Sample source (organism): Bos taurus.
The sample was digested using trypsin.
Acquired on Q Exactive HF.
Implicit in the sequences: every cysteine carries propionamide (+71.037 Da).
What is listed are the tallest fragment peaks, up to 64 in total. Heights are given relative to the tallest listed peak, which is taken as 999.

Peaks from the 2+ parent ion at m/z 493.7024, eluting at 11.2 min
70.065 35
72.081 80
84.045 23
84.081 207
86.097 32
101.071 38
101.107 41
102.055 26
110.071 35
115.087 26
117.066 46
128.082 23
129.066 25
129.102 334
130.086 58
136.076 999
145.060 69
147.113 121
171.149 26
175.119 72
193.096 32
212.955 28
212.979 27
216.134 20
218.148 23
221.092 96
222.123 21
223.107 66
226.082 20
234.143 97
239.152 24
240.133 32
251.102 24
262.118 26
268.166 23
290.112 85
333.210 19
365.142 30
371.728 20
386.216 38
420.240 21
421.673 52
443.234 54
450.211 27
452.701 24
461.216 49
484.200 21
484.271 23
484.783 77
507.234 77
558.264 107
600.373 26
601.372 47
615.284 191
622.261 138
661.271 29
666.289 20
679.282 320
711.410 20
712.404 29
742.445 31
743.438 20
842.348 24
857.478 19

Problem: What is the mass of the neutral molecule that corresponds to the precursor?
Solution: Using (m/z − 1.00728) × 2, the mass is 985.390 Da.

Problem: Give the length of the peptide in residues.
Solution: Peptide length = 10 residues.

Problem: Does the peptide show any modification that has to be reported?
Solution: Yes. What should be reported: deamidation on N5 and oxidation on M9.

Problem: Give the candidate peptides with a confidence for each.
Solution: GSYGN[Deamidated]GGAM[Oxidation]R
Probability: 0.99

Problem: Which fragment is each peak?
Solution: internal GA-CO at 101.071; a2 at 117.066; internal GA at 129.066; immonium Y at 136.076; b2 at 145.060; y1 at 175.119; internal YG-CO at 193.096; internal YG at 221.092; internal SY-CO at 223.107; internal SY at 251.102; b3-H2O at 290.112; b4 at 365.142; y4-CH4SO at 386.216; y8^2+ at 421.673; y5-CH4SO at 443.234; y4 at 450.211; y5 at 507.234; y6-CH4SO at 558.264; y7-CH4SO at 615.284; y6 at 622.261; y7 at 679.282; y8 at 842.348

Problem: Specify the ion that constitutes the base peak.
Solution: That's immonium Y at m/z 136.076, in other words the immonium ion of tyrosine.

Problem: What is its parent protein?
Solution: ADP-ribosylhydrolase ARH3 (ADPRS, Q3SYV9), residues 148 to 157.